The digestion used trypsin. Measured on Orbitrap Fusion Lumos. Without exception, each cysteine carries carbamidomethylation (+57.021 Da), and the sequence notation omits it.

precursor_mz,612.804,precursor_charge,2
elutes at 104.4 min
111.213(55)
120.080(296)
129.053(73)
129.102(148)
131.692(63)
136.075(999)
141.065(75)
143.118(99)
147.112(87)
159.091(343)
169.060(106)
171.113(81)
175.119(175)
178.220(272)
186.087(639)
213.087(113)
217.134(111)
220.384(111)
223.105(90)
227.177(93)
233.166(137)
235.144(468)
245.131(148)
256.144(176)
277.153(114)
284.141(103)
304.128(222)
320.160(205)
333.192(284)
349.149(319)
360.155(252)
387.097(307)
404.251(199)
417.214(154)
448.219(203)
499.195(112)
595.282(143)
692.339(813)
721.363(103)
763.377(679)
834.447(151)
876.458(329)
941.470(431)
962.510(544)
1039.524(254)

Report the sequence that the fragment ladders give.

Precursor m/z 612.804, charge 2+, neutral mass 1223.593 Da.

y ladder as read from the C-terminus, with water plus a proton (19.018) as the base:
y1 147.112: +128.094 = K
y2 333.192: +186.080 = W
y3 448.219: +115.027 = D
y4 595.282: +147.063 = F
y5 692.339: +97.057 = P
y6 763.377: +71.038 = A
y7 876.458: +113.081 = L/I
y8 1039.524: +163.066 = Y
From the last y ion to the intact peptide (MH+): 185.08 = a gap that may be A + N, or G + Q (this step gives no order)

b ions, from the N-terminus, starting at a proton (1.007):
b2 186.087: +185.080 = a gap that may be A + N, or G + Q (this step gives no order)
b3 349.149: +163.062 = Y

Combined: <gap 185.080>YLAPFDWK. These steps give only the mass of each gap. Each L may be isoleucine.

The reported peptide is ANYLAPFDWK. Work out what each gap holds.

Gap 185.080 -> AN (185.080)
Calculated mass 1223.598 Da; observed 1223.593 Da.

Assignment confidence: firm, 99%
Labelled peaks: imm(F) at 120.080, y(1)-18 at 129.102, imm(Y) at 136.075, y(1) at 147.112, imm(W) at 159.091, b(2)-17 at 169.060, b(2) at 186.087, internal YL at 277.153, y(2) at 333.192, b(3) at 349.149, internal PFD at 360.155, y(3) at 448.219, y(4) at 595.282, y(5) at 692.339, y(6) at 763.377, y(7) at 876.458, y(8) at 1039.524